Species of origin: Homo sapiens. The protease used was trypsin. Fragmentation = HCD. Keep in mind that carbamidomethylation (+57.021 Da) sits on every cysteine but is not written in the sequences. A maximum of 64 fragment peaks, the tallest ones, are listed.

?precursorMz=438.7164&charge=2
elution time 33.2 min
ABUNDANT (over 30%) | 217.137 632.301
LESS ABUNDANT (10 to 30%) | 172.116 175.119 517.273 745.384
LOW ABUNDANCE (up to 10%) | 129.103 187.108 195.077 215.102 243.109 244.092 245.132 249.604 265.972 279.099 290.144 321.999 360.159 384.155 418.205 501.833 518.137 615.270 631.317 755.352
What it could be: {"MIDVQN(deam)R": "95%"}
Elemental formula: C35H61N11O13S
Intensity explained: 85%
Cleavages seen: 6 of 6
Neutral mass: 875.418 Da
Residues the ladder does not order: none
Interpreted peaks: 175.119: y1 | 187.108: int. DV-CO | 215.102: int. DV | 217.137: a2 | 244.092: int. QN(deam) | 245.132: b2 | 290.144: y2 | 360.159: b3 | 418.205: y3 | 517.273: y4 | 615.270: y5-NH3 | 632.301: y5 | 745.384: y6